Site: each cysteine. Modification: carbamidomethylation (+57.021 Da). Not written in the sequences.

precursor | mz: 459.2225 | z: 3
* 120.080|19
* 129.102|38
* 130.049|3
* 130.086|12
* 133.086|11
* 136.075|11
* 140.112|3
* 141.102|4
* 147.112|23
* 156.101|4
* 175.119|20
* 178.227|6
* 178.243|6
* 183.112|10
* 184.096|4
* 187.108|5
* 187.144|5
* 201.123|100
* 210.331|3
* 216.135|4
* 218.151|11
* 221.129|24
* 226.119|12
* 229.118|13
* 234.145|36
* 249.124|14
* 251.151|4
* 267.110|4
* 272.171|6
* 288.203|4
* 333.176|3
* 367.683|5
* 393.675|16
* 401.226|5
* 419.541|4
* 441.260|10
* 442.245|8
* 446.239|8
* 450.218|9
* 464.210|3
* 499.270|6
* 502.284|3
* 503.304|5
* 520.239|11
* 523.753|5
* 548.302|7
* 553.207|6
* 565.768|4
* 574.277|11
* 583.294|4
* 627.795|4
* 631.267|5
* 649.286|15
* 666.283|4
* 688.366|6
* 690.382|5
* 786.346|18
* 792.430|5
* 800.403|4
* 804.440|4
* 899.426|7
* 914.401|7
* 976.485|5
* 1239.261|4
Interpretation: DLTFLHEGNDSK
Conf.: firm
Calculated monoisotopic mass: 1374.6416 Da; Mass error: +3.0 ppm; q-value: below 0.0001; From protein: Rap guanine nucleotide exchange factor 2 (Rapgef2, Q8CHG7); Location: 876-887; Taxon: Mus musculus
Ion assignments:
201.123	a2
129.102	y1-H2O
234.145	y2
221.129	internal TF-CO
147.112	y1
120.080	immonium F
786.346	y7
393.675	y7++
649.286	y6
249.124	internal TF
229.118	b2
130.086	y1-NH3
574.277	y10++
520.239	y5
450.218	y8++
899.426	y8
499.270	internal TFLH
523.753	y9++
631.267	y6-H2O
565.768	y10-NH3++
267.110	internal HE
216.135	y2-H2O
251.151	internal LH

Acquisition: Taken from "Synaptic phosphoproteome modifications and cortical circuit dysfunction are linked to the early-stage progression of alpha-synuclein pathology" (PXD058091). The sample under study is from Mus musculus. Recorded for this sample: strain: C57; material: sensorimotor cortex homogenate; treatment: alpha-synuclein preformed fibrils; time: 3 months post-injection; extract: phosphopeptide enrichment (PolyMAC). Digestion of the proteins employed trypsin. The fragmentation method was HCD, and the measurements were made on Orbitrap Fusion Lumos.